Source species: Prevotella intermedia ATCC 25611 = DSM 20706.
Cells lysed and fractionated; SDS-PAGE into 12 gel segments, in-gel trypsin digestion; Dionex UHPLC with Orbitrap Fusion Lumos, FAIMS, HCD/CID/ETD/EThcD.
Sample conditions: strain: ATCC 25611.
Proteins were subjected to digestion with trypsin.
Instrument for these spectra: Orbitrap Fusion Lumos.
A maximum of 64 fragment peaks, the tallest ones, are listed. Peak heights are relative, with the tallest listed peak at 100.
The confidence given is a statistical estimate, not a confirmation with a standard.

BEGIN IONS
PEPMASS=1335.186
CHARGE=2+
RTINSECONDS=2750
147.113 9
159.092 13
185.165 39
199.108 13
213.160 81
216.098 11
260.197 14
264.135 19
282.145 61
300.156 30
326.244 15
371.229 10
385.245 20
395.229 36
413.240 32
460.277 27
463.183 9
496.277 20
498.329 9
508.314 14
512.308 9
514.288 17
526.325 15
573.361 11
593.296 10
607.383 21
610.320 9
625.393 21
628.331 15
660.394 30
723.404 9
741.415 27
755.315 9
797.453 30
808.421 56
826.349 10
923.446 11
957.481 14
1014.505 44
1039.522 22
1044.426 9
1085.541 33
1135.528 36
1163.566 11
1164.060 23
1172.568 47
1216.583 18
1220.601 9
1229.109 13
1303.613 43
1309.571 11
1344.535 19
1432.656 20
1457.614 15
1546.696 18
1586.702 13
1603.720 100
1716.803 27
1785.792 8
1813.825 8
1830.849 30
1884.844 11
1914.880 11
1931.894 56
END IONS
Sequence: LVLPTTITNLGNESMAGC(cam)HSLAEIK
P(correct): 0.99
Close rivals: n/a
Mods: carbamidomethylation on C18 | Molecular formula: C114H193N31O38S2 | Calculated mass: 2668.3564 Da | Explained intensity: 70% | Bond coverage: 20 of 24 | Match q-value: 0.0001 | Neutral mass: 2668.357 Da | Stretches of unproven order: L1-V2, P4-T6, A22-E23
Identified fragments:
147.113 → y1
185.165 → a2
199.108 → int(PT)
213.160 → b2
216.098 → int(TN)
260.197 → y2
282.145 → int(PTT-H2O)
300.156 → int(PTT)
326.244 → b3
371.229 → y3-H2O
413.240 → int(LPTT)
460.277 → y4
514.288 → int(PTTIT)
573.361 → y5
607.383 → b6-H2O
625.393 → b6
628.331 → int(PTTITN)
660.394 → y6
797.453 → y7
957.481 → y8
1014.505 → y9
1085.541 → y10
1163.566 → y22-H2O^2
1164.060 → y22-NH3^2
1172.568 → y22^2
1216.583 → y11
1220.601 → y23-NH3^2
1229.109 → y23^2
1303.613 → y12
1432.656 → y13
1546.696 → y14
1586.702 → y15-NH3
1603.720 → y15
1716.803 → y16
1813.825 → y17-NH3
1830.849 → y17
1914.880 → y18-NH3
1931.894 → y18